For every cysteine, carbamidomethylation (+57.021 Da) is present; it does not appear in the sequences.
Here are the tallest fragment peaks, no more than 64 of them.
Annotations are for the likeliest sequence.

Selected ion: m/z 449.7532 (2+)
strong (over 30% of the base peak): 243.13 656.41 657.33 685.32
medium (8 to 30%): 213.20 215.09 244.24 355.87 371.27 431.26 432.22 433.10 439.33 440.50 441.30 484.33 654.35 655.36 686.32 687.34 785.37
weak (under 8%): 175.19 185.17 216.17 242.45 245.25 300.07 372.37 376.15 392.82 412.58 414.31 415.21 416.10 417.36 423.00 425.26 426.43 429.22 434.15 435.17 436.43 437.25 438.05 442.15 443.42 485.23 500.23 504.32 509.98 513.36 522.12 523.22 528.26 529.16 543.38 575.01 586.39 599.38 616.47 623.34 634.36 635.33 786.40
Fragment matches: y3 +PVR at 371.27, y4 +L at 484.33, y5 +D at 599.38, y6 +G at 656.41, y7 +E at 785.37, b2 +IE at 243.13, b4 +GD at 415.21, b5 +L at 528.26, a2 at 215.09, y3 isotope at 372.37, b4 isotope at 416.10, y4 isotope at 485.23, y6 isotope at 657.33, y7 isotope at 786.40
Suggested sequence: IEGDLPVR (0.99)
PTMs: none
Chemical formula: C39H67N11O13
Precursor mass error: -0.1 ppm
Matched intensity: 46%
Bond coverage: 5 of 7
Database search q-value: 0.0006
Source protein: 6-phosphogluconate dehydrogenase, decarboxylating (KP509_32G075900, A0A8T2QV89)
Protein positions: 51-58
Protein's organism: Ceratopteris richardii

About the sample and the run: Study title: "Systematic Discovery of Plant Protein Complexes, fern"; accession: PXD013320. The sample analysed here came from Ceratopteris richardii. Conditions of this sample: run type: fraction series; material: frond extract; extract: native extract, size exclusion chromatography. Peptides were generated by digestion with trypsin. Instrument = Orbitrap Fusion. Fragment masses are of low resolution, good to about 0.5 m/z.